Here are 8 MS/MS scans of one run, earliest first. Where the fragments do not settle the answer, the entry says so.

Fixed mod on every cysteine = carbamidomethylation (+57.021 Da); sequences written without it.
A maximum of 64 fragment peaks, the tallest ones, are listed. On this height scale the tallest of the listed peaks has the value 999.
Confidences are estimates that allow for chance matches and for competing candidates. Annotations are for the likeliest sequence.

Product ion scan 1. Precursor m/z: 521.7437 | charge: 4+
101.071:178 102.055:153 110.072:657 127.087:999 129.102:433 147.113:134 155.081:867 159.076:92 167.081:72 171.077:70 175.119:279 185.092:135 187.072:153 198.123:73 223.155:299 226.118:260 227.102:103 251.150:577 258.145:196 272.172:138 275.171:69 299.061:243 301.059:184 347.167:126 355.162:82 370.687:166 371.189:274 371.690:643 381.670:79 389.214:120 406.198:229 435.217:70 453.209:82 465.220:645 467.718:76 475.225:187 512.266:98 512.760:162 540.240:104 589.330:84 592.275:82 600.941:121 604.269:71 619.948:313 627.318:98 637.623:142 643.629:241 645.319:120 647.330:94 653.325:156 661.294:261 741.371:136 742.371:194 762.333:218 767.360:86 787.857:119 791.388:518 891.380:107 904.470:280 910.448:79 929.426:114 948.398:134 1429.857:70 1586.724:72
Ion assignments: nothing assigned
Candidate sequences: unidentified

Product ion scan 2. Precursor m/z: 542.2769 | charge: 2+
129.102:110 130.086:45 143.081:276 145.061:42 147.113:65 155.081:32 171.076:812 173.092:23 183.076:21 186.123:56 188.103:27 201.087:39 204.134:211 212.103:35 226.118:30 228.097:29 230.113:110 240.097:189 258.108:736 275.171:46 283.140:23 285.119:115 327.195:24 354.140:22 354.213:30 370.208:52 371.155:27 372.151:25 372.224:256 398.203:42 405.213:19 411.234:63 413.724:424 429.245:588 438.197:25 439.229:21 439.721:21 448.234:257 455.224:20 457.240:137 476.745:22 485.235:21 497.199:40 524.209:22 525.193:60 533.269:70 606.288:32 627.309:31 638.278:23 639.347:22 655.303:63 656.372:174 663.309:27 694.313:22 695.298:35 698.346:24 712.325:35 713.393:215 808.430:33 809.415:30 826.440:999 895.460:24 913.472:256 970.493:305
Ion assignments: nothing assigned
Candidate sequences: none found

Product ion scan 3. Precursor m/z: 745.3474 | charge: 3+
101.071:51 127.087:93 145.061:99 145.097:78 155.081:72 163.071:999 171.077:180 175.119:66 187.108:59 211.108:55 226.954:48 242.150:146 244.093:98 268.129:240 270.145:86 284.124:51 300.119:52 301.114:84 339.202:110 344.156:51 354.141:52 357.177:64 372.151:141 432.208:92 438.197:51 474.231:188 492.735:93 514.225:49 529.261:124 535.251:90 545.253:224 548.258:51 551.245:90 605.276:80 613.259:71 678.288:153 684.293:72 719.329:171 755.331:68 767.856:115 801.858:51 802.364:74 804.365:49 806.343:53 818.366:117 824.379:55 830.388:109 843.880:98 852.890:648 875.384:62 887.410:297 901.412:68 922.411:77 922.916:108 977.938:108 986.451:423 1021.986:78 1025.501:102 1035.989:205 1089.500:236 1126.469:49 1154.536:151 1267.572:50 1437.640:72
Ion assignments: nothing assigned
Candidate sequences: unidentified

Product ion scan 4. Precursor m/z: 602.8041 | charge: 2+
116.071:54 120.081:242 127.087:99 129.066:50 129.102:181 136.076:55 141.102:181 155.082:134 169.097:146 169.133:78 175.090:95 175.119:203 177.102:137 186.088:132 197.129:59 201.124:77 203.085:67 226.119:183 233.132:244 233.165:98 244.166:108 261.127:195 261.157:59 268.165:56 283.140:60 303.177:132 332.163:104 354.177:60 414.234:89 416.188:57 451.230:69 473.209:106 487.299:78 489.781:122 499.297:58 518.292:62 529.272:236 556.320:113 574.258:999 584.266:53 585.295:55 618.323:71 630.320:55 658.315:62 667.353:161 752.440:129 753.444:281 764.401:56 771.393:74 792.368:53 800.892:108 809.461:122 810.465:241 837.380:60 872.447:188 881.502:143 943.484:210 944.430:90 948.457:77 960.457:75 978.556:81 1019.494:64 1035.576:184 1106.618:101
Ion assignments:
  175.119 y1
  197.129 b2-CH4SO
  233.132 a2
  261.127 b2
  268.165 b3-CH4SO
  303.177 y2
  332.163 b3
  529.272 y4
  658.315 y5
  771.393 y6
  872.447 y7
  943.484 y8
Candidate sequences:
1. M(ox)LATLEPEQR picked at isotope +1, fairly high
Modifications: oxidation on M1; Calculated mass: 1202.5965 Da; Bonds covered: 7 of 9

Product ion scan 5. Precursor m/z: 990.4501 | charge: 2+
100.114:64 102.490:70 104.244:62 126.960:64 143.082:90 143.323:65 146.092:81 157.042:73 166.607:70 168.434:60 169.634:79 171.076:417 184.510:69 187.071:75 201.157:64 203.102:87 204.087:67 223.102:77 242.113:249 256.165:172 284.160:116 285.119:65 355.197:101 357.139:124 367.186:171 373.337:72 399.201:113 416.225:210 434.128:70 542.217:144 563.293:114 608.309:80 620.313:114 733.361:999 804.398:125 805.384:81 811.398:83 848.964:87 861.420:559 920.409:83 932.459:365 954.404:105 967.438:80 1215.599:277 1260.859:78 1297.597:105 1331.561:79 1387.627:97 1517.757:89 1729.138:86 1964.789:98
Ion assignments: nothing assigned
Candidate sequences: unknown

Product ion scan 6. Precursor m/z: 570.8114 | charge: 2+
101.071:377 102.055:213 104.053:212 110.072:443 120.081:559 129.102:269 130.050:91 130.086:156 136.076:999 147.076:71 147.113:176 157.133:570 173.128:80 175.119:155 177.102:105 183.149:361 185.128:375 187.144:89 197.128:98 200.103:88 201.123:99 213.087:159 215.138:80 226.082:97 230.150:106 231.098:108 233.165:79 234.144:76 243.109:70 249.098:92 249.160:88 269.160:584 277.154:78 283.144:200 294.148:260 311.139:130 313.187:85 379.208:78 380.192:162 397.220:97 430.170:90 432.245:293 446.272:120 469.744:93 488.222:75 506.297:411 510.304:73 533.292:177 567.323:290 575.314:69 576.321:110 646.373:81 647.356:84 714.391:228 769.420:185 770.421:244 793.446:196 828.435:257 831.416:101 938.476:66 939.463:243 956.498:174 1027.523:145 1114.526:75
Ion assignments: nothing assigned
Candidate sequences: none found

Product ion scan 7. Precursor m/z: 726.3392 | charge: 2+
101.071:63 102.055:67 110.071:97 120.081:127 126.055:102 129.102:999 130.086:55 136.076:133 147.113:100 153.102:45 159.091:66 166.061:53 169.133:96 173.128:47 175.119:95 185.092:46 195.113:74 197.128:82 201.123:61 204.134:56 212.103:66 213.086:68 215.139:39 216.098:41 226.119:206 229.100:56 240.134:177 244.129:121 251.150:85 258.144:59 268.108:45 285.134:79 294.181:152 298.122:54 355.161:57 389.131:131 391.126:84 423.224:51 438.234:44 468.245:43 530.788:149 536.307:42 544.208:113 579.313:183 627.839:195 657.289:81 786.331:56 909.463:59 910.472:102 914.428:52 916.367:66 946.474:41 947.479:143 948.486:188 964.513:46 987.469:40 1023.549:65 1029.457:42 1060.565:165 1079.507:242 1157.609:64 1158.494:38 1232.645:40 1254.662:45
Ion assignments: nothing assigned
Candidate sequences: unassigned

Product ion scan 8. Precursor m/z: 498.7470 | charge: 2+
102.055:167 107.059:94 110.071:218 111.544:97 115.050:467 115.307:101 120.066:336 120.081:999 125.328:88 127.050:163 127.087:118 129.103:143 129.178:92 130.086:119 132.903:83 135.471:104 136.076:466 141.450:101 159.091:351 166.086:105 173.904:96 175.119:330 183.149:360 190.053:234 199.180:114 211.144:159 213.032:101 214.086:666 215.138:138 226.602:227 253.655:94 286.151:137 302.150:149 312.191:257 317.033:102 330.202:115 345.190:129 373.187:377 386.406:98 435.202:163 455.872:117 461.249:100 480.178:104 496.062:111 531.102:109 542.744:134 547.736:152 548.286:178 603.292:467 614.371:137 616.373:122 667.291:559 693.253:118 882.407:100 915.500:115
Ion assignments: nothing assigned
Candidate sequences: unknown

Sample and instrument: Organism of origin: Homo sapiens. Sarkosyl-insoluble pellets dissolved in hexafluoroisopropanol, dried, reduced/alkylated in urea, digested with Lys-C then trypsin, desalted on C18/Poros R3 stage tips; label-free LC-MS/MS on Q Exactive Plus Orbitrap. Sample details: material: brain; extract: sarkosyl-insoluble fraction; clinical group: Parkinson's disease; method: label-free LC-MS/MS, Q Exactive Plus. For digestion, trypsin was used. How were the ions fragmented? By HCD.